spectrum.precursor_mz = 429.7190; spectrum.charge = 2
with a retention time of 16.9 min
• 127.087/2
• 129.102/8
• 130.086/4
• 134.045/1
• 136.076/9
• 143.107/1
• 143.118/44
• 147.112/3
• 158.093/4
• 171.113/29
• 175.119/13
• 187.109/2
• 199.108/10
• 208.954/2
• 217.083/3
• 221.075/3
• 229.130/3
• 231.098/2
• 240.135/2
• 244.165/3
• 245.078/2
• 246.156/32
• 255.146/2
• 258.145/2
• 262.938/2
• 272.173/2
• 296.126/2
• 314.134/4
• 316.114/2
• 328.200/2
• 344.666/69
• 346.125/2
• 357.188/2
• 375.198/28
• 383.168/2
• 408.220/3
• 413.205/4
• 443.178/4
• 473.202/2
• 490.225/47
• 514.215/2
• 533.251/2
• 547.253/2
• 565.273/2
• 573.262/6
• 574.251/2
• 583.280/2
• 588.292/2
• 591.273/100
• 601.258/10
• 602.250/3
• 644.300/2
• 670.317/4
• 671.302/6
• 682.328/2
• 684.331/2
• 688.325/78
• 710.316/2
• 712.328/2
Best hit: AVPTDEAR (prob. 99%)
Chemical formula: C35H59N11O14
Precursor error: -1.0 ppm
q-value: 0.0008
Order not fixed by the main ion series: A1-V2
Annotated peaks: 175.119 = y(1), 246.156 = y(2), 375.198 = y(3), 490.225 = y(4), 591.273 = y(5), 688.325 = y(6), 344.666 = y(6)(2+), 171.113 = b(2), 158.093 = y(1)-NH3, 229.130 = y(2)-NH3, 357.188 = y(3)-H2O, 473.202 = y(4)-NH3, 573.262 = y(5)-H2O, 574.251 = y(5)-NH3, 670.317 = y(6)-H2O, 671.302 = y(6)-NH3, 143.118 = a(2), 199.108 = int. PT, 217.083 = int. TD, 245.078 = int. DE, 296.126 = int. PTD-H2O, 314.134 = int. PTD, 316.114 = int. DEA, 346.125 = int. TDE, 413.205 = int. VPTD, 443.178 = int. PTDE, 514.215 = int. PTDEA

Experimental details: Species of origin: Homo sapiens. Sample details: material: lens fiber cells; extract: urea-insoluble fraction. The digest was prepared with trypsin. For these measurements the instrument was Q Exactive and fragmentation was done by HCD.